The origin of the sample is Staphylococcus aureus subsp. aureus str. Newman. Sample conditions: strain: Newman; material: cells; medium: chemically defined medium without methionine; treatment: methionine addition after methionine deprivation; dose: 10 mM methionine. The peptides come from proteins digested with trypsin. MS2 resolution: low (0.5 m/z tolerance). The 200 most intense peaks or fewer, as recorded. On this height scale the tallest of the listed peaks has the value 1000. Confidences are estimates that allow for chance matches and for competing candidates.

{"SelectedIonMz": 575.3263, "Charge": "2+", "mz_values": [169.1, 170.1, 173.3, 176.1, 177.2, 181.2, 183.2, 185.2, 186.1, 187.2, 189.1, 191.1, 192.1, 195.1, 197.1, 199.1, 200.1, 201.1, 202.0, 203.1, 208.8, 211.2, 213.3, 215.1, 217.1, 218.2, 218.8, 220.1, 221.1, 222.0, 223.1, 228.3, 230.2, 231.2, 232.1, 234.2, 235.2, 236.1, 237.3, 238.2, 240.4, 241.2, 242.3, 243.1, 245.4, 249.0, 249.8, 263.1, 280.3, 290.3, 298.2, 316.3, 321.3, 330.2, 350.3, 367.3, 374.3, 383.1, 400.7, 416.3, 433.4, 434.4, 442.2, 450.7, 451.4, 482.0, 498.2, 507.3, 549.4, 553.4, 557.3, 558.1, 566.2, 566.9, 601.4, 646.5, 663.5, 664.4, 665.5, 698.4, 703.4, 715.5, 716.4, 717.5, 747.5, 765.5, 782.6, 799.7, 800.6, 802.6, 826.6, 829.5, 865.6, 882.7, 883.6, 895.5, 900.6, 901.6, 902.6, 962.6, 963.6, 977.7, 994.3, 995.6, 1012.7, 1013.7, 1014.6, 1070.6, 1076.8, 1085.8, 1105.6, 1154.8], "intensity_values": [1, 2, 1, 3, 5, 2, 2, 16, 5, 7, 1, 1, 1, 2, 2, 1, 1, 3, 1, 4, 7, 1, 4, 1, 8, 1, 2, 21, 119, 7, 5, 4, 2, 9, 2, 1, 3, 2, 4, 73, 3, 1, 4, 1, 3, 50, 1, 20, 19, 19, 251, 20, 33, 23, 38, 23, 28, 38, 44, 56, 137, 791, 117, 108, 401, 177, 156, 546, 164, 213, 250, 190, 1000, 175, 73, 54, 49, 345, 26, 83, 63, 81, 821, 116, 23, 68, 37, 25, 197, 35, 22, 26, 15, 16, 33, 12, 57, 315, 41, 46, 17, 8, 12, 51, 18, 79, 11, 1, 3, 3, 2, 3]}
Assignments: 321.3 -> y2, 434.4 -> y3, 549.4 -> y4, 664.4 -> y5, 800.6 -> y6, 901.6 -> y7, 451.4 -> y7++, 350.3 -> b3, 601.4 -> b5, 716.4 -> b6, 829.5 -> b7, 995.6 -> b8, 416.3 -> y3-H2O, 646.5 -> y5-H2O, 782.6 -> y6-H2O, 883.6 -> y7-H2O, 698.4 -> b6-H2O, 221.1 -> a2, 566.2 -> parent-H2O++, 665.5 -> y5 isotope, 717.5 -> b6 isotope, 902.6 -> y7 isotope
Matches:
  TFTK(+8)DDIR(+10)K(+8) | near certain
Formula: C31[13C]18H82N6[15N]8O16 | Precursor mass error: -1.7 ppm | Matched intensity: 58% | Bond coverage: 7 of 8 | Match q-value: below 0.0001 | Order not shown by the fragments: T1-F2